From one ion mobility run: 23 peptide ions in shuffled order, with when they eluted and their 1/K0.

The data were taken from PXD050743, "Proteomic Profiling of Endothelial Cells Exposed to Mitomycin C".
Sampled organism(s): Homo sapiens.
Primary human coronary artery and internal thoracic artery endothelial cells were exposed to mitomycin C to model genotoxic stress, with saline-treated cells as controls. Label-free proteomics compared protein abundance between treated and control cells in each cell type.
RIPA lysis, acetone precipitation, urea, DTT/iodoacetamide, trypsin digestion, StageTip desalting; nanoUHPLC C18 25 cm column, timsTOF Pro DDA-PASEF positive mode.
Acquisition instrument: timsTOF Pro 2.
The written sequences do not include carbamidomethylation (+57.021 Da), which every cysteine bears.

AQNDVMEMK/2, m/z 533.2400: 13.3 min, 1/K0 0.884
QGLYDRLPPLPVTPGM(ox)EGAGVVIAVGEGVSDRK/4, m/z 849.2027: 54.4 min, 1/K0 1.098
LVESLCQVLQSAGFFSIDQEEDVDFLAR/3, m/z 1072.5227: 63.3 min, 1/K0 1.108
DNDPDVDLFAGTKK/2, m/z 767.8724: 26.8 min, 1/K0 1.072
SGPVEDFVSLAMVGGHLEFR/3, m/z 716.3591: 60.5 min, 1/K0 1.024
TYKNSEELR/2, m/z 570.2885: 7.0 min, 1/K0 0.927
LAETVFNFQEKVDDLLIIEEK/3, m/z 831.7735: 60.0 min, 1/K0 1.060
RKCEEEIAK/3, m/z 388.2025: 5.5 min, 1/K0 0.734
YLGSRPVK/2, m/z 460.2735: 7.8 min, 1/K0 0.829
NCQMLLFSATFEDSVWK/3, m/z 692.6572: 60.5 min, 1/K0 0.965
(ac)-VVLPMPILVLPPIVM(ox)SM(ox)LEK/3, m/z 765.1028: 58.8 min, 1/K0 1.007
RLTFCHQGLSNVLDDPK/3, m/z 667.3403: 29.1 min, 1/K0 0.900
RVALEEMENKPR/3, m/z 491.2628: 11.9 min, 1/K0 0.831
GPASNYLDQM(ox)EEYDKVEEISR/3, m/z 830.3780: 30.8 min, 1/K0 0.940
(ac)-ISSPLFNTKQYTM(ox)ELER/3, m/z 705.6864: 44.1 min, 1/K0 0.956
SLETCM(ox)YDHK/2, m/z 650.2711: 8.3 min, 1/K0 0.964
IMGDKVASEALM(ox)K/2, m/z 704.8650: 19.1 min, 1/K0 1.039
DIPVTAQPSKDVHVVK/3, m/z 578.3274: 19.1 min, 1/K0 0.868
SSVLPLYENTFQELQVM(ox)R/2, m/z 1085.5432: 54.2 min, 1/K0 1.221
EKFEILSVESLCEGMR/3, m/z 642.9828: 49.0 min, 1/K0 0.863
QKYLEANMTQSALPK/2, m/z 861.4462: 23.3 min, 1/K0 1.090
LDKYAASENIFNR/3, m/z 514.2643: 23.3 min, 1/K0 0.787
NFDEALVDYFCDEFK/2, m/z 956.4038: 60.4 min, 1/K0 1.123